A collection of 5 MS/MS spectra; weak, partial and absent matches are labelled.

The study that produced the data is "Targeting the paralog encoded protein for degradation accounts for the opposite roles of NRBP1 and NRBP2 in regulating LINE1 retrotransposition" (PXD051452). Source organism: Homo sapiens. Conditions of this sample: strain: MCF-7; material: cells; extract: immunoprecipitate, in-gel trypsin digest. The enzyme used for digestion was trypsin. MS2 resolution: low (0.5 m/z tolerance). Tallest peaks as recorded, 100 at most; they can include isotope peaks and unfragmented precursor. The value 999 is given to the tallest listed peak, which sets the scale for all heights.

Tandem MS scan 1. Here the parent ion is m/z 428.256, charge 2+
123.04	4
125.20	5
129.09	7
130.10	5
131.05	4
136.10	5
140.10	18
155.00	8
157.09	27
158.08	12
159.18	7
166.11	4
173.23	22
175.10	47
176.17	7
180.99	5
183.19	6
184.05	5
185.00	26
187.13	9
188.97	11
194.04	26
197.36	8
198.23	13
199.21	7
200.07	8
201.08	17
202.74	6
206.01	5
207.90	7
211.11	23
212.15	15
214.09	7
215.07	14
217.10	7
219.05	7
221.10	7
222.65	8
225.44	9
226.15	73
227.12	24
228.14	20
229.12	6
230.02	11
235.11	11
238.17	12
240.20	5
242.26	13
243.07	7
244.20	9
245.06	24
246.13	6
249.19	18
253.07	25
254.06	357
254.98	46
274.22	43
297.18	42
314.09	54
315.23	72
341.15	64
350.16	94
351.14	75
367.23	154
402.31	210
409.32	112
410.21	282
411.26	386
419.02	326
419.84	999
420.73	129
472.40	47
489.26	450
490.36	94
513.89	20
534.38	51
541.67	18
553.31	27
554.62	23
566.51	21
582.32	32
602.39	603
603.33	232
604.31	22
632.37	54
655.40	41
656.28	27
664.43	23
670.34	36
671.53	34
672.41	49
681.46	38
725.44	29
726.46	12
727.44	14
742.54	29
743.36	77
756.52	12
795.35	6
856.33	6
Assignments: 175.10 [y1 +R]; 274.22 [y2 +V]; 402.31 [y3 +Q]; 489.26 [y4 +S]; 602.39 [y5 +L]; 254.06 [b2 +(+26.02)-LN]; 367.23 [b3 +L]; 582.32 [b5 +SQ]; 681.46 [b6 +V]; 157.09 [y1-H2O]; 350.16 [b3-NH3]; 664.43 [b6-NH3]; 226.15 [a2]; 419.02 [precursor-H2O(2+)]; 490.36 [y4+i]; 603.33 [y5+i]
Suggested sequence: (+26.02)-LNLSQVR 65%

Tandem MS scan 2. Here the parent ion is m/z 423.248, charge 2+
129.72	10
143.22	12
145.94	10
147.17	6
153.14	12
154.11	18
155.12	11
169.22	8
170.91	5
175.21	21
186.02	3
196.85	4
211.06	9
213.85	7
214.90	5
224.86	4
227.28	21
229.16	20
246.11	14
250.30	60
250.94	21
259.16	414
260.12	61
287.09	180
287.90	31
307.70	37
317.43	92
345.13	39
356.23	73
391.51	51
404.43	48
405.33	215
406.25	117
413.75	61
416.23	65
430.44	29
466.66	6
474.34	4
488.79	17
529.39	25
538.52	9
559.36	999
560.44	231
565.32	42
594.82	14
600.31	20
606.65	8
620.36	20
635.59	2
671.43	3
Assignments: 175.21 [y1 +R]; 317.43 [y3 +AA]; 430.44 [y4 +I]; 559.36 [y5 +E]; 287.09 [b2 +(+26.02)-FI]; 416.23 [b3 +E]; 529.39 [b4 +I]; 259.16 [a2]; 560.44 [y5+i]
Suggested sequence: (+26.02)-FIEIAAR 85%
Calculated mass: 844.4807 Da; Protein match: Heterogeneous nuclear ribonucleoprotein U (HNRNPU, Q00839)

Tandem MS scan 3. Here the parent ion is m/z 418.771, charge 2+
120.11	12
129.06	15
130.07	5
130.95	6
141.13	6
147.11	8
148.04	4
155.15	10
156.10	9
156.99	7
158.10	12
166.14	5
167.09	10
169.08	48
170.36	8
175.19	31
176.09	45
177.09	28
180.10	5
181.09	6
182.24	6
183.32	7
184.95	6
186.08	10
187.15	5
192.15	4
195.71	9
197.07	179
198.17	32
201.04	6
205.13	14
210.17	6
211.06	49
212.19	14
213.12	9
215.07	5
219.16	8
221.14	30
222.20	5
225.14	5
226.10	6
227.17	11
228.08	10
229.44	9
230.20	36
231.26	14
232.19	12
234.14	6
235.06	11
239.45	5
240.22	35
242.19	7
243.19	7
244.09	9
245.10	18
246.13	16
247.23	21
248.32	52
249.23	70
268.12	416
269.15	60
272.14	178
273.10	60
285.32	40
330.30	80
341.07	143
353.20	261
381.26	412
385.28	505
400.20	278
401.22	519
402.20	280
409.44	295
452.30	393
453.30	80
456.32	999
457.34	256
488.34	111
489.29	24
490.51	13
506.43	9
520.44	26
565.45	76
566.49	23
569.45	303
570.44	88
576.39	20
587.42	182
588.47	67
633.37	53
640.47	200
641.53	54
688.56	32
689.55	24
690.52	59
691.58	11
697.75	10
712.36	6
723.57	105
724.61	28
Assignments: 175.19 [y1 +R]; 272.14 [y2 +P]; 385.28 [y3 +L]; 456.32 [y4 +A]; 569.45 [y5 +L]; 285.32 [y5(2+)]; 640.47 [y6 +A]; 197.07 [b2 +(+26.02)-LG]; 268.12 [b3 +A]; 381.26 [b4 +L]; 452.30 [b5 +A]; 565.45 [b6 +L]; 169.08 [a2]; 240.22 [a3]; 453.30 [b5+i]; 457.34 [y4+i]; 566.49 [b6+i]; 570.44 [y5+i]; 641.53 [y6+i]
Suggested sequence: (+26.02)-LGALALPR 90%
Calculated mass: 835.5280 Da; Protein match: Sterile alpha motif domain-containing protein 1 (SAMD1, Q6SPF0)

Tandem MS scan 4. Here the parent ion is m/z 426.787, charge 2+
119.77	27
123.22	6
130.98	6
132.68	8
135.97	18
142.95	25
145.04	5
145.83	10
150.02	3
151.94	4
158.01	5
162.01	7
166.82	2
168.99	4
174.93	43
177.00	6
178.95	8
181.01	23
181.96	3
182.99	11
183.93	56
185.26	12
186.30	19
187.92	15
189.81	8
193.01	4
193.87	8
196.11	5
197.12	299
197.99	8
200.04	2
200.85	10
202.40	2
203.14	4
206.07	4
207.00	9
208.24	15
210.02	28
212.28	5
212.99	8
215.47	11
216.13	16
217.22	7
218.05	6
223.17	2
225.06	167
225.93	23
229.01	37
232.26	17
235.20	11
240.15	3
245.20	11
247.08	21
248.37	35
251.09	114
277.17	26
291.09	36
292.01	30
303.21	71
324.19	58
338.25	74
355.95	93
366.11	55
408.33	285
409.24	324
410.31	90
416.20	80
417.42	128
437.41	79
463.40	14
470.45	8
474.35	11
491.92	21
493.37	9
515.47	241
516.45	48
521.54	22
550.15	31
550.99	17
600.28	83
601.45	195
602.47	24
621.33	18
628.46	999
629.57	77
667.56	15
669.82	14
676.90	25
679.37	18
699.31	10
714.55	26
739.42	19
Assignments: 303.21 [y3 +AGR]; 416.20 [y4 +L]; 515.47 [y5 +V]; 628.46 [y6 +L]; 225.06 [b2 +(+26.02)-VV]; 338.25 [b3 +L]; 437.41 [b4 +V]; 197.12 [a2]; 409.24 [a4]; 516.45 [y5+i]; 629.57 [y6+i]
Suggested sequence: (+26.02)-VVLVLAGR 85%
Calculated mass: 851.5593 Da; Protein match: Large ribosomal subunit protein eL27 (RPL27, P61353)

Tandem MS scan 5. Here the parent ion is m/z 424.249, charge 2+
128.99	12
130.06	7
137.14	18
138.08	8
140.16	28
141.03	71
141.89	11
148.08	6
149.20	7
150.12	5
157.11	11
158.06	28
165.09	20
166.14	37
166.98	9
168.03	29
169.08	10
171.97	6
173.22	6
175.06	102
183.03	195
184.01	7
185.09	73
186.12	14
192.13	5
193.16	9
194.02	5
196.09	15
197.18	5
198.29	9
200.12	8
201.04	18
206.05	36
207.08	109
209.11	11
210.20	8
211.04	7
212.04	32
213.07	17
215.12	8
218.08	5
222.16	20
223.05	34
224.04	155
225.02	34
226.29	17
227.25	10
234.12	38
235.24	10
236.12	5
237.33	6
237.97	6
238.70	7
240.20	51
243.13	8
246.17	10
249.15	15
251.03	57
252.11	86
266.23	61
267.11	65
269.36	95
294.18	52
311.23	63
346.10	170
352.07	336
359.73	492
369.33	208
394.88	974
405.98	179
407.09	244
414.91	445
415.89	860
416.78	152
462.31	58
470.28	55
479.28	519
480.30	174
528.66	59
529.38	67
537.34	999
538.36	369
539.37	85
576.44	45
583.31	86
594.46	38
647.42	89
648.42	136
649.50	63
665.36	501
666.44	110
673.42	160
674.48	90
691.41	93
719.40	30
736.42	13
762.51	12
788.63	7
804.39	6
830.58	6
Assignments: 175.06 [y1 +R]; 369.33 [y3 +PP]; 537.34 [y5 +PA]; 269.36 [y5(2+)]; 665.36 [y6 +Q]; 183.03 [b1 +(+26.02)-R]; 311.23 [b2 +Q]; 479.28 [b4 +PA]; 576.44 [b5 +P]; 673.42 [b6 +P]; 158.06 [y1-NH3]; 648.42 [y6-NH3]; 294.18 [b2-NH3]; 462.31 [b4-NH3]; 414.91 [precursor-H2O(2+)]; 480.30 [b4+i]; 538.36 [y5+i]; 649.50 [y6-NH3+i]; 666.44 [y6+i]; 674.48 [b6+i]
Suggested sequence: (+26.02)-RQPAPPR 85%
Calculated mass: 846.4824 Da; Protein match: Large ribosomal subunit protein eL21 (RPL21, P46778)